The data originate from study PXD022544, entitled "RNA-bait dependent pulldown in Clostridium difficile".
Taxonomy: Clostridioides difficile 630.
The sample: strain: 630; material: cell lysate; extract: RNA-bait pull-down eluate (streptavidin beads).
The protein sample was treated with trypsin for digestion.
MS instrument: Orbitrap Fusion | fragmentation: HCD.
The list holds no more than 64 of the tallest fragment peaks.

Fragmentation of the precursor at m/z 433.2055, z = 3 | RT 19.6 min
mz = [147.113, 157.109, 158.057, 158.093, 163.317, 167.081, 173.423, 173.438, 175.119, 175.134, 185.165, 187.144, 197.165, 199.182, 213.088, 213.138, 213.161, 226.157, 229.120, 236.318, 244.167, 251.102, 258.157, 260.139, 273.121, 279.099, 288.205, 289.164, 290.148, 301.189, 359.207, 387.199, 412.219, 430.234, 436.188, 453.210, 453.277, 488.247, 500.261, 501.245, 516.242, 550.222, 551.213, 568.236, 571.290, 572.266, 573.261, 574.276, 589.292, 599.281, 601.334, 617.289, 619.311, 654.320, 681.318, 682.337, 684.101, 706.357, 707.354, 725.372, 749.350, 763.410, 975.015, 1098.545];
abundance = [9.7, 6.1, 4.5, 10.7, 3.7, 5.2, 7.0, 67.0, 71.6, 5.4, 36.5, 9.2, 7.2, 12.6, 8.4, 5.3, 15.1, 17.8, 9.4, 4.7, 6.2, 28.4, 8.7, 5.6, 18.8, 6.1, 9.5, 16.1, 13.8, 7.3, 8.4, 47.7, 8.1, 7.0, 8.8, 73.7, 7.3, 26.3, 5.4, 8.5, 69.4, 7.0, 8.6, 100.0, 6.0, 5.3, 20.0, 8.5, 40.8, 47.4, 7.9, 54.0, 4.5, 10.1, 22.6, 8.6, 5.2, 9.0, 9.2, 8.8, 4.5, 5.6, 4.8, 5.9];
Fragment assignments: y_4 at 568.24, y_3 at 453.21, y_1 at 175.12, b_4 at 516.24, b_5 at 617.29, b_3 at 387.20, b_5-H2O at 599.28, a_5 at 589.29, internal DY-CO at 251.10, a_4 at 488.25, y_5 at 681.32, y_2-NH3 at 273.12, y_2 at 290.15, y_1-NH3 at 158.09, internal LD at 229.12, y_3-NH3 at 436.19, b_2 at 258.16, y_4-NH3 at 551.21, a_3 at 359.21, y_4-H2O at 550.22, internal DY at 279.10, y_1-H2O at 157.11
Interpretation: RTEETLDYDR
Match confidence: 99%
PTMs: none
Calculated monoisotopic mass: 1296.5946 Da
Precursor mass error: +0.0 ppm
Matched intensity: 62%
Bonds covered: 8 of 9
Protein: Pyruvate kinase (pyk, Q180P2)
Position in protein: 336-345
Taxon: Clostridioides difficile
Residues the ladder does not order: R1-T2